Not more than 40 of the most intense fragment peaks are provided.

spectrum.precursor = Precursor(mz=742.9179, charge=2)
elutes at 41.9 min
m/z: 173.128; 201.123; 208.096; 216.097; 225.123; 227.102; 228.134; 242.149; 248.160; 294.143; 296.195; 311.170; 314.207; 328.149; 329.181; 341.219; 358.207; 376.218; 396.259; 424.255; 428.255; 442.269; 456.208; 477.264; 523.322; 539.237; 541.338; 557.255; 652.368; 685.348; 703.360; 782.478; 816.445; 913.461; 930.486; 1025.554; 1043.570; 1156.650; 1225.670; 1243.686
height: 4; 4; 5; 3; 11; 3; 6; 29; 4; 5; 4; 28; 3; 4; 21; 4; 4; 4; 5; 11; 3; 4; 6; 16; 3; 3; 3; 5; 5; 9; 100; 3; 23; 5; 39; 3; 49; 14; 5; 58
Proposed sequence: LQSILNLPETQTK - very high
PTMs: none; Formula: C65H113N17O22; Calculated monoisotopic mass: 1483.8246 Da; Mass error: -2.3 ppm; Share of listed intensity explained: 95%; Cleavages seen: 9 of 12; Source protein: Alpha,alpha-trehalose-phosphate synthase [UDP-forming] 5 (TPS5, O23617); Protein positions: 311-323; Peptide ends: one end was not made by the enzyme; Stretches of unproven order: L1-Q2, P8-E9, T12-K13
Labelled peaks:
703.360,y6
1243.686,y11
1043.570,y9
930.486,y8
242.149,b2
311.170,b3-H2O
816.445,y7
329.181,b3
477.264,y4
1156.650,y10
225.123,b2-NH3
424.255,b4-H2O
685.348,y6-H2O
456.208,internal PETQ
228.134,internal LN
652.368,b6-NH3
913.461,y8-NH3
557.255,internal PETQT
1225.670,y11-H2O
201.123,internal SI
376.218,y3
341.219,internal ILN
328.149,internal PET
248.160,y2
442.269,b4
173.128,internal SI-CO
358.207,y3-H2O
296.195,internal SIL-H2O
216.097,internal QS
227.102,internal PE
1025.554,y9-H2O
314.207,internal SIL
782.478,b7

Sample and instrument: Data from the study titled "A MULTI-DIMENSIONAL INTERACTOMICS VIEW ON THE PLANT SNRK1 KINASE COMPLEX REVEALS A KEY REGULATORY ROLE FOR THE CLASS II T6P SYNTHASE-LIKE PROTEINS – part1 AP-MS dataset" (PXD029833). The biological source of the sample is Arabidopsis thaliana. enzyme=trypsin.